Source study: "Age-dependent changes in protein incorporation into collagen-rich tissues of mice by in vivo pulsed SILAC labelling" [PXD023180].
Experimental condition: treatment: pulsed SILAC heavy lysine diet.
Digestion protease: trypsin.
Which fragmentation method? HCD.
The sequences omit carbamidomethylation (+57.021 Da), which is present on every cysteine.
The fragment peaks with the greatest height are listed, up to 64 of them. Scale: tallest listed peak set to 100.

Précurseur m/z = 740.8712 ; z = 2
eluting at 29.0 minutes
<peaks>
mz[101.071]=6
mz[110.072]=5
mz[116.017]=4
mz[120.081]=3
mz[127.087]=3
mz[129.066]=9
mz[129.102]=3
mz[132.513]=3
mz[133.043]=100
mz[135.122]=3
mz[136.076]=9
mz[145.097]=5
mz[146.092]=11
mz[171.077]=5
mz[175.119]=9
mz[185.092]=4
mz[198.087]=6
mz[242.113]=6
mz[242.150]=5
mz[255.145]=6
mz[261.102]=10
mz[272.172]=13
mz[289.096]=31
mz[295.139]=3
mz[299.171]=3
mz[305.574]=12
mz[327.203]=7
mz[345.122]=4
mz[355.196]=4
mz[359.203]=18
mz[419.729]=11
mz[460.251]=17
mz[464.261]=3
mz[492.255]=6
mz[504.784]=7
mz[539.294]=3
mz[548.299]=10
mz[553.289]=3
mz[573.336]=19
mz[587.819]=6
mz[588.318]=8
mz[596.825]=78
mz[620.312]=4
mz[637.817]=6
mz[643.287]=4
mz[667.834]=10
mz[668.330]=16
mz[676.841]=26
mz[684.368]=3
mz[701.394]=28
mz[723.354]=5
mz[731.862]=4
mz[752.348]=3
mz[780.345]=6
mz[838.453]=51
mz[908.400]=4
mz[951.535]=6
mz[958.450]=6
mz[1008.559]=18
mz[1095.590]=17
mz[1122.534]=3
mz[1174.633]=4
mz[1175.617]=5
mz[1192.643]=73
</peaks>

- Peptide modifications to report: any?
  Modifications to report: none.

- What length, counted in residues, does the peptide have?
  14 residues long.

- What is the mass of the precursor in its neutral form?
  It is 1479.728 Da, since (m/z − 1.00728) × 2 gives that value.

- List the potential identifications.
  GACPSGLHQLTSPR, 99%

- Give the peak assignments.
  {"y1": 175.119, "y2": 272.172, "y3": 359.203, "y4": 460.251, "y5": 573.336, "y6": 701.394, "y7": 838.453, "y7^2": 419.729, "y8": 951.535, "y9": 1008.559, "y9^2": 504.784, "y10": 1095.590, "y10^2": 548.299, "y11": 1192.643, "y11^2": 596.825, "y12^2": 676.841, "b2": 129.066, "b3": 289.096, "b7": 643.287, "b8": 780.345, "b9": 908.400, "b11": 1122.534, "y2-17": 255.145, "y6-17": 684.368, "y10-18^2": 539.294, "y11-18": 1174.633, "y11-17": 1175.617, "y11-18^2": 587.819, "y12-18^2": 667.834, "y12-17^2": 668.330, "a2": 101.071, "a3": 261.102, "a8": 752.348, "p-18^2": 731.862, "internal PS": 185.092, "internal PSG": 242.113, "internal QL": 242.150, "internal CPS": 345.122, "internal PSGL": 355.196, "internal PSGLH": 492.255, "internal PSGLHQ": 620.312, "immonium H": 110.072, "immonium C(cam)": 133.043, "y11-18^2 isotope": 588.318}

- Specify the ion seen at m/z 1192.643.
  That peak, m/z 1192.643, is y11: the last 11 residues (PSGLHQLTSPR), charge 1+.

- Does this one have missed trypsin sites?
  None present.

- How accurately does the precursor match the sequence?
  m/z calculated: 740.8699. Resulting error: +1.8 ppm.

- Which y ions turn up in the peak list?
  y1, y2, y3, y4, y5, y6, y7, y8, y9, y10, y11 and y12.